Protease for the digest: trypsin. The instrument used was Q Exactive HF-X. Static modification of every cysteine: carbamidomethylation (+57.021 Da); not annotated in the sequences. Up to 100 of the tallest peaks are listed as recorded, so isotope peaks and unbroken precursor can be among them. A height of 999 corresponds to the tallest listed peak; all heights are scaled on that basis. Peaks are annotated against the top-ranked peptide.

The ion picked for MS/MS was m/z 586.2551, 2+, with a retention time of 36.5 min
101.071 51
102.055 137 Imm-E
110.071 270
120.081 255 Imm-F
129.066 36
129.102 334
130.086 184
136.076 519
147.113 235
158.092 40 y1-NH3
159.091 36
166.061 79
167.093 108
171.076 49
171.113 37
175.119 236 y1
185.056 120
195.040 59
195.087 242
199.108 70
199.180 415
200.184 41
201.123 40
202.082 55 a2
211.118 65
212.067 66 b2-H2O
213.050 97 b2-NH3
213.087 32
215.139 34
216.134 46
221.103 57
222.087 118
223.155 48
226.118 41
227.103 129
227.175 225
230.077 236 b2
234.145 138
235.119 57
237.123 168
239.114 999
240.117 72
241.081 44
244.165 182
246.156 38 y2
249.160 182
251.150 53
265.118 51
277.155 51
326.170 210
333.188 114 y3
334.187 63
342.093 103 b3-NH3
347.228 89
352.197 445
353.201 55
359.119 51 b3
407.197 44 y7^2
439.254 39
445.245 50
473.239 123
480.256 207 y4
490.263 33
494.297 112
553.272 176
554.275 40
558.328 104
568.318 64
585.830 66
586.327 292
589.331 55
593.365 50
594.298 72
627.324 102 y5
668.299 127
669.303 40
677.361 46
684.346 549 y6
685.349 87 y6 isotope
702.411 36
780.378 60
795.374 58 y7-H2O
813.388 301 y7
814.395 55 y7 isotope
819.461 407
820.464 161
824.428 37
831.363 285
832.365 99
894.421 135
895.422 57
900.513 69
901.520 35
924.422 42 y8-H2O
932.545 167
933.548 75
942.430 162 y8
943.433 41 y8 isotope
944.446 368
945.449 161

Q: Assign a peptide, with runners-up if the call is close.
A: DNEEGFFSAR - 99%